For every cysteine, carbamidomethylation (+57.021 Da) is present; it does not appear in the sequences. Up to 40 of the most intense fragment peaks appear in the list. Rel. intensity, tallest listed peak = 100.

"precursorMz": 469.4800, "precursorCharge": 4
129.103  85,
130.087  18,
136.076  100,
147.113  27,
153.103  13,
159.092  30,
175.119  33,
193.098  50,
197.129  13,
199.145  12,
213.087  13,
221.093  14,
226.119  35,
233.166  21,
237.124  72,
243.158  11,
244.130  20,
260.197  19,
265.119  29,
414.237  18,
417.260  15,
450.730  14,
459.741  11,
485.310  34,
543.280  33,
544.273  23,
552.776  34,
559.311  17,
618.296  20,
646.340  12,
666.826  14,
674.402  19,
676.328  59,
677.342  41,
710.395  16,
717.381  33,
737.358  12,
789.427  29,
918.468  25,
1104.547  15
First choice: KDGIEPMWEDEKNKR
Probability: 90%
Runners-up: none
Elemental formula: C80H127N23O27S
Monoisotopic mass: 1873.8992 Da
Cleavages seen: 10 of 14
Source protein: Eukaryotic translation initiation factor 4E (EIF4E, P06730)
Observed mass: 1873.891 Da
Fragment annotation:
| m/z | ion |
|---|---|
| 226.119 | b2-H2O |
| 552.776 | y8++ |
| 543.280 | b5 |
| 175.119 | y1 |
| 159.092 | W immonium |
| 789.427 | y6 |
| 918.468 | y7 |
| 544.273 | y8-NH3++ |
| 244.130 | b2 |
| 618.296 | y9++ |
| 674.402 | y5 |
| 414.237 | b4 |
| 1104.547 | y8 |
| 417.260 | y3 |
| 666.826 | y10++ |
| 450.730 | y7-H2O++ |
| 459.741 | y7++ |

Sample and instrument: Sample origin: Homo sapiens. Conditions of this sample: material: colon mucosa biopsy (sigmoid); clinical group: ulcerative colitis (non-inflamed tissue); method: nanoLC C18, Q Exactive Plus, positive DDA, label-free. Fragmentation by HCD.